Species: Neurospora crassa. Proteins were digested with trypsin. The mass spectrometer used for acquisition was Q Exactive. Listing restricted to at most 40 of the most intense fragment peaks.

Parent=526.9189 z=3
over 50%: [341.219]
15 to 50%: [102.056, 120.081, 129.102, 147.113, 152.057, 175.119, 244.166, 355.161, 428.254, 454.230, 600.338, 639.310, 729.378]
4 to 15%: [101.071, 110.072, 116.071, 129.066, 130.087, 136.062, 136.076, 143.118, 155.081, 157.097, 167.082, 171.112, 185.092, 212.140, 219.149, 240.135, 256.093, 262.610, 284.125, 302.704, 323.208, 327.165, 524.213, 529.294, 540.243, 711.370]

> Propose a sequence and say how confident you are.
1. VDS(+79.97)AVQGLEATSPPK (confident, 99%)

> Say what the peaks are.
Q immonium (101.071); E immonium (102.056); y1-H2O+ (129.102); y1-NH3+ (130.087); y1+ (147.113); internal SP-CO (157.097); internal SP-H2O (167.082); y3++ (171.112); internal SP (185.092); y2+ (244.166); b3-H3PO4+ (284.125); y3-H2O+ (323.208); y3+ (341.219); b4-H3PO4+ (355.161); y4+ (428.254); b5-H3PO4+ (454.230); y5+ (529.294); y6+ (600.338); b7-H3PO4+ (639.310); y7-H2O+ (711.370); y7+ (729.378)

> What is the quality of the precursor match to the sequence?
Calculation gives m/z 526.9185, hence an error of +0.7 ppm.

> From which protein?
DUF6699 domain-containing protein (NCU05498, Q7S6U1), residues 9 to 23.

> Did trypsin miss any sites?
Zero.

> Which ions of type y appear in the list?
y1, y2, y3, y4, y5, y6 and y7.